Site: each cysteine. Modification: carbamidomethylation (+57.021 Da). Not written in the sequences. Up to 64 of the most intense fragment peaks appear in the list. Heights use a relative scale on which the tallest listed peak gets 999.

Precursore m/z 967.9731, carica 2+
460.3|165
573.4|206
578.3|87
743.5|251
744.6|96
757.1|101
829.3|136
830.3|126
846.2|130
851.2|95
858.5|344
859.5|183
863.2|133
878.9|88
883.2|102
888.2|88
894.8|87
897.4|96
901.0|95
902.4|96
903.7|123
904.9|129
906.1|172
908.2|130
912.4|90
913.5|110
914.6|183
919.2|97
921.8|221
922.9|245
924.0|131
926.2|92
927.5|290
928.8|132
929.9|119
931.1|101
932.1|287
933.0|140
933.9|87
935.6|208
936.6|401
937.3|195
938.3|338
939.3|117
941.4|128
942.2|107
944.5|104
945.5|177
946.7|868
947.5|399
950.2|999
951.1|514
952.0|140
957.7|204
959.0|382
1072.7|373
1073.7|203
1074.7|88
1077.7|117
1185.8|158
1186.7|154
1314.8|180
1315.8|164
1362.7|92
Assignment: M(ox)DNSR(cit)ELDVDGIIAEIK (probable)
Theoretical neutral mass: 1933.9303 Da
Precursor error: +0.7 ppm
Backbone bonds with an ion: 8 of 16
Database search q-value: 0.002
Protein: Keratin, type II cuticular Hb2 (KRT82, Q9NSB4)
Protein positions: 277-293
Taxon: Homo sapiens
Observed mass: 1933.932 Da
Assignments: 959.0 -> prec-H2O++, 1072.7 -> y10, 858.5 -> y8, 743.5 -> y7, 573.4 -> y5, 957.7 -> y9, 1073.7 -> y10 isotope, 859.5 -> y8 isotope, 1314.8 -> y12, 460.3 -> y4, 1315.8 -> y12 isotope, 1185.8 -> y11, 744.6 -> y7 isotope, 1362.7 -> b12

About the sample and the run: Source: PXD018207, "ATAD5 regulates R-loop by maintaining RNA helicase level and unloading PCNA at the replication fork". The sample is from Homo sapiens. Conditions of this sample: strain: HEK293T; material: nuclear extract; extract: Strep-Tactin pull-down. Proteins were proteolysed with trypsin. Recorded with CID fragmentation (instrument: Orbitrap Fusion Lumos). MS2 resolution: low (0.5 m/z tolerance).